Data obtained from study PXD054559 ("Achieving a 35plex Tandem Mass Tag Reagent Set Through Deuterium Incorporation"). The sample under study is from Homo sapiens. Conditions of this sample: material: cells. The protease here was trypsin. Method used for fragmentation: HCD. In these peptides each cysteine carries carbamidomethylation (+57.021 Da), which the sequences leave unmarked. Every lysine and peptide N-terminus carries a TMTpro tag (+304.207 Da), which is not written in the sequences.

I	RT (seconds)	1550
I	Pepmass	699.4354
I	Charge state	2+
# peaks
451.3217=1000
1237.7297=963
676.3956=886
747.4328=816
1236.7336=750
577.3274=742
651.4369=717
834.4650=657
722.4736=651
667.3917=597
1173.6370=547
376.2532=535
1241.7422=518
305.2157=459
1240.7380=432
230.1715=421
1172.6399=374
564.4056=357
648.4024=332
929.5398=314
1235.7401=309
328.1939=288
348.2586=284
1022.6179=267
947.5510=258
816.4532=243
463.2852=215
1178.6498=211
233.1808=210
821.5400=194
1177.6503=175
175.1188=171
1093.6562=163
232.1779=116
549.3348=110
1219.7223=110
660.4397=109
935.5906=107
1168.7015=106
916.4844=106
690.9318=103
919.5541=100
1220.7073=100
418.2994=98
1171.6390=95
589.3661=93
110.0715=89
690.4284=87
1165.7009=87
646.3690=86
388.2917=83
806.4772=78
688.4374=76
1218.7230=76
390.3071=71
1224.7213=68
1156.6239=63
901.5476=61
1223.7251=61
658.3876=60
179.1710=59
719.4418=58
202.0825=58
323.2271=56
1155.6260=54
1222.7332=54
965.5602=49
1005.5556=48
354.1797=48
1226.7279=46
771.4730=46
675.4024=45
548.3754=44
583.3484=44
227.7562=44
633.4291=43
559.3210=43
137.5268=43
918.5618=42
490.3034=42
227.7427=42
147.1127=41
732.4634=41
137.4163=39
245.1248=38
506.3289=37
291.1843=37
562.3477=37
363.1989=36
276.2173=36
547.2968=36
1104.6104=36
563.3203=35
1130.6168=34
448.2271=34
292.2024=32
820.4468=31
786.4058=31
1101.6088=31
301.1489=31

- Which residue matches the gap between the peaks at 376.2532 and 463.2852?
  The residue mass of serine (S) is 87.0320, which matches the gap of 87.0320.

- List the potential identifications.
  1. ASNVASIK (0.99)

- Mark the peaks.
  internal SN	202.0825
internal SNV	301.1489
whole tag	305.2157
a1	348.2586
b1	376.2532
y1	451.3217
b2	463.2852
a3	549.3348
b3-H2O	559.3210
y2	564.4056
b3	577.3274
y3-H2O	633.4291
a4	648.4024
y3	651.4369
b4-H2O	658.3876
b4	676.3956
prec-H2O++	690.4284
prec-H2O++ iso1	690.9318
a5	719.4418
y4	722.4736
b5	747.4328
b6-H2O	816.4532
y5	821.5400
b6	834.4650
y6-NH3	918.5618
a7	919.5541
b7-H2O	929.5398
y6	935.5906
b7	947.5510
y7	1022.6179

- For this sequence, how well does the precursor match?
  m/z calculated: 699.4340. Resulting error: +2.0 ppm.